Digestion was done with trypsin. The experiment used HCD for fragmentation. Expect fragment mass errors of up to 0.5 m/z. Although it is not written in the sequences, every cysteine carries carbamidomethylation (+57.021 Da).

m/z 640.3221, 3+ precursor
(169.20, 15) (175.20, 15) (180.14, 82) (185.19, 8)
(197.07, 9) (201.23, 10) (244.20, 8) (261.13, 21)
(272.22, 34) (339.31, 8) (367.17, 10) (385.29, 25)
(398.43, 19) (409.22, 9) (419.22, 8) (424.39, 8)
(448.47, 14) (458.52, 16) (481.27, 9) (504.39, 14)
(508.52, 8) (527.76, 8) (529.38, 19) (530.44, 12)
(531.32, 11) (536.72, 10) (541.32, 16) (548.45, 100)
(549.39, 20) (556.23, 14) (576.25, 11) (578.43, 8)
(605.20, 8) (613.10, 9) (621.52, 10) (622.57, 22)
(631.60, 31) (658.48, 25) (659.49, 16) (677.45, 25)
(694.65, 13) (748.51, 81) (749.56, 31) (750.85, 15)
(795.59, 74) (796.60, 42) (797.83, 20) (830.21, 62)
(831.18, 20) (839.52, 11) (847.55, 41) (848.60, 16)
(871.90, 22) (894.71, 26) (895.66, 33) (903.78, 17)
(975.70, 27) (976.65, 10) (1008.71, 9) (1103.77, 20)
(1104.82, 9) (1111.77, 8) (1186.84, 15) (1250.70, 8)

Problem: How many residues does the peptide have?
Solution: The peptide is 16 residues long.

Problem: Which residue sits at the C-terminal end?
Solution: The residue is arginine (R).

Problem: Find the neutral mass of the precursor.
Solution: 1917.944 Da, which is the difference m/z − 1.00728 multiplied by 3.

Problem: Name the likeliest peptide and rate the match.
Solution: IM[+15.9949]SAIHM[+15.9949]QQVAEPYIR [99%]

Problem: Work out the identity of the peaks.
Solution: y1 at 175.20, y4 at 548.45, y5 at 677.45, y5 2+ at 339.31, y6 at 748.51, y7 at 847.55, y7 2+ at 424.39, y8 at 975.70, y9 at 1103.77, y10 at 1250.70, y11 2+ at 694.65, y12 2+ at 750.85, y14 2+ at 830.21, y15 2+ at 903.78, b2 at 261.13, b4 at 419.22, b9 2+ at 536.72, y15-H2O 2+ at 894.71, b11-H2O 2+ at 613.10, a5 at 504.39, y4 isotope at 549.39, y6 isotope at 749.56, y7 isotope at 848.60, y8 isotope at 976.65, y9 isotope at 1104.82

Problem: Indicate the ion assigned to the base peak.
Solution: m/z 548.45 is y4: the last 4 residues (PYIR), charge 1+.

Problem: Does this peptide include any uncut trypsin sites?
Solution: It has none.